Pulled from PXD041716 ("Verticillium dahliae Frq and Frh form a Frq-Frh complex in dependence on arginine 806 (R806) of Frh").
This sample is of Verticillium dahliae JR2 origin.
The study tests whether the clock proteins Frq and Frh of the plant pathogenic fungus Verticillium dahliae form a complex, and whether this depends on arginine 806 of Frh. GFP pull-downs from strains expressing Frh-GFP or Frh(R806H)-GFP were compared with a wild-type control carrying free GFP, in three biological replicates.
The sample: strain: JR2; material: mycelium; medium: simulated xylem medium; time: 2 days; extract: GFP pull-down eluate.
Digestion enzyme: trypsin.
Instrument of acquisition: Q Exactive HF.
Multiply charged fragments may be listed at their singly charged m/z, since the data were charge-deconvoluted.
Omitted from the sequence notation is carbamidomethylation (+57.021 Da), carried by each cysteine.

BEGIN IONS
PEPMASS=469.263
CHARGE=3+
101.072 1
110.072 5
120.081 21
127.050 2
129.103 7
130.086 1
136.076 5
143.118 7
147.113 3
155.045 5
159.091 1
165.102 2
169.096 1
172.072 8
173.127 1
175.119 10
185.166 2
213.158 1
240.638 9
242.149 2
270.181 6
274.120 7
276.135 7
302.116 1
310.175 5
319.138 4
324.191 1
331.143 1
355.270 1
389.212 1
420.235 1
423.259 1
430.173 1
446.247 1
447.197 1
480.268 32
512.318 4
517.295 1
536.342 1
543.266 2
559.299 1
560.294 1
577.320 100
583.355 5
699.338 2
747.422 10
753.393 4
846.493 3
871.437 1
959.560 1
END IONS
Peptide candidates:
- GNFQLVGIPPAHR (prob. 99%)
Molecular formula: C64H100N20O16
Calculated monoisotopic mass: 1404.7626 Da
Organism: Verticillium dahliae
Observed mass: 1404.767 Da
Peptide ends: one end was not made by the enzyme
Order not shown by the fragments: G1-N2, G7-I8, P10-H12
Peak identities: Q immonium (101.072) | H immonium (110.072) | F immonium (120.081) | b2-NH3+ (155.045) | internal PA (169.096) | b2+ (172.072) | y1+ (175.119) | internal LV-CO (185.166) | internal LV (213.158) | y4++ (240.638) | internal QL (242.149) | internal LVG (270.181) | internal FQ (276.135) | b3-NH3+ (302.116) | b3+ (319.138) | b4-NH3+ (430.173) | b4+ (447.197) | y4+ (480.268) | y5+ (577.320) | b7-NH3+ (699.338) | y7+ (747.422) | y8+ (846.493)